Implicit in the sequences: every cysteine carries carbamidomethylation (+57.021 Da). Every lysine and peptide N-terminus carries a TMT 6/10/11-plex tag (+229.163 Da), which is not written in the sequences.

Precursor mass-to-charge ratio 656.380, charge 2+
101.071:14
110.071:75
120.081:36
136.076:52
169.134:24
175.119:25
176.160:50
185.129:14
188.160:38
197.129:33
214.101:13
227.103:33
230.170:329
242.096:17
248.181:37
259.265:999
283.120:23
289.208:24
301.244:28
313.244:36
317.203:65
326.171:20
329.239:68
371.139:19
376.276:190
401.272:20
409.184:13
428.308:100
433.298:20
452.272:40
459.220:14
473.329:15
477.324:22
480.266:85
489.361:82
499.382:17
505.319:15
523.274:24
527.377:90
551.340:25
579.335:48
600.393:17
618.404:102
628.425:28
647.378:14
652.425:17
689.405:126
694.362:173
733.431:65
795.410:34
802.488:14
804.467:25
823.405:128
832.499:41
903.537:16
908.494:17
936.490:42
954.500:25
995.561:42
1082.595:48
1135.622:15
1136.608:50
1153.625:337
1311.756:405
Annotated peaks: 136.076 = immonium Y; 230.170 = cleaved tag; 289.208 = a1; 317.203 = b1; 376.276 = y1; 452.272 = a2; 480.266 = b2; 489.361 = y2; 551.340 = a3; 579.335 = b3; 600.393 = y3-H2O; 618.404 = y3; 647.378 = precursor-H2O++; 694.362 = b4; 733.431 = y4; 795.410 = a5; 823.405 = b5; 832.499 = y5; 908.494 = a6; 936.490 = b6; 995.561 = y6; 1311.756 = precursor
Leading candidate: SYVN[Deamidated]ELK
Certainty: 0.99
Theoretical neutral mass: 1310.7488 Da
Cleavages seen: 6 of 6
Species: Bacillus subtilis

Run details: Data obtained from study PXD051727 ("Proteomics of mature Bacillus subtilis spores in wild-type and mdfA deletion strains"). Organism: Bacillus subtilis PY79. Proteolysis was carried out with trypsin. Measured on Orbitrap Fusion.